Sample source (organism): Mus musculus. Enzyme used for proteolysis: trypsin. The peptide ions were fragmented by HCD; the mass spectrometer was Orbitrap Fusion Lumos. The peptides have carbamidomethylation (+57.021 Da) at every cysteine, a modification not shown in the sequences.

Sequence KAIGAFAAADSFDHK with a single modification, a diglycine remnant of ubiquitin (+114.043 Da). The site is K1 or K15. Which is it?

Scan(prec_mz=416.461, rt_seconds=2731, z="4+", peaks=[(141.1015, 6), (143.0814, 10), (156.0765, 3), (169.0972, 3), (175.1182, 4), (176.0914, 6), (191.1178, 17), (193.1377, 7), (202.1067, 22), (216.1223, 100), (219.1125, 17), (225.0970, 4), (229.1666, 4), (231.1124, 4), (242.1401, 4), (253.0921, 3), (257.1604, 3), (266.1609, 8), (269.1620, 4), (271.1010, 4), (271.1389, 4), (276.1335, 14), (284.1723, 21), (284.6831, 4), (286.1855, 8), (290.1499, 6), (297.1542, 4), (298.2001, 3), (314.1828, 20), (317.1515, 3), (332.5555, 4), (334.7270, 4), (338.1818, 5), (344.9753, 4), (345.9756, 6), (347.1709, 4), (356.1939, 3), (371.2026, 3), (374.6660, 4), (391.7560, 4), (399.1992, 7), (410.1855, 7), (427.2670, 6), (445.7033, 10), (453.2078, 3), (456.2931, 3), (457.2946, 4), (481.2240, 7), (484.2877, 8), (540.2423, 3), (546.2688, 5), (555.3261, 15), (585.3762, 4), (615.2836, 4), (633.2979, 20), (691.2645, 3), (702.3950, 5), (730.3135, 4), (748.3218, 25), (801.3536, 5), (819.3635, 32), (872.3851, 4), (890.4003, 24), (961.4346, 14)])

Agreement with y6 at 748.3218, y7 at 819.3635 and y8 at 890.4003 is found for K1 but not for K15. The modification lies on K1, hence K[GG]AIGAFAAADSFDHK.

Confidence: very strong
Interpreted peaks: y7 819.3635, y6 748.3218, y8 890.4003, y2 284.1723, b2 314.1828, y5 633.2979, int(AF) 219.1125, int(AF-CO) 191.1178, b5 555.3261, int(GAF) 276.1335, y9 961.4346, int(AA) 143.0814, y8++ 445.7033, b4 484.2877, a2 286.1855, y2-H2O 266.1609, y3 399.1992, y7++ 410.1855, y9++ 481.2240, b3 427.2670, int(AFA) 290.1499, y7-H2O 801.3536, b6 702.3950, y4 546.2688, int(GAFA) 347.1709, y6-H2O 730.3135, y8-H2O 872.3851, y6++ 374.6660, b2-NH3 297.1542, y5-H2O 615.2836, b5-H2O++ 269.1620, int(DH-CO) 225.0970, y5++ 317.1515, int(DH) 253.0921, a4 456.2931